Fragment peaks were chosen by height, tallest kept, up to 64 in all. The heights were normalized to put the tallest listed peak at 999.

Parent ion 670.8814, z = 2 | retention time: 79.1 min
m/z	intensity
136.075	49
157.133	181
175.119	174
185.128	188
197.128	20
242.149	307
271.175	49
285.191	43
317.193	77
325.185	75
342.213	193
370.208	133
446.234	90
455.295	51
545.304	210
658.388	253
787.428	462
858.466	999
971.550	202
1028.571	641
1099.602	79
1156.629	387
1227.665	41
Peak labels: y1 at 175.119; y3 at 317.193; y4 at 446.234; y5 at 545.304; y6 at 658.388; y7 at 787.428; y8 at 858.466; y9 at 971.550; y10 at 1028.571; y11 at 1099.602; y12 at 1156.629; y13 at 1227.665; b2 at 185.128; b3 at 242.149; b5 at 370.208; a2 at 157.133; a5 at 342.213
Proposed sequence: LAGAGLAELVEAAR (99%)
Modified residues: none | Chemical formula: C58H101N17O19 | Monoisotopic mass: 1339.7460 Da | Error: +1.7 ppm | Intensity explained: 94% | Observed mass: 1339.748 Da | Order not shown by the fragments: none

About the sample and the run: Recorded for this sample: organism: Homo sapiens (ancient); material: dental calculus; extract: demineralized, SP3 protein extraction. Proteins were proteolysed with trypsin. MS instrument: Q Exactive.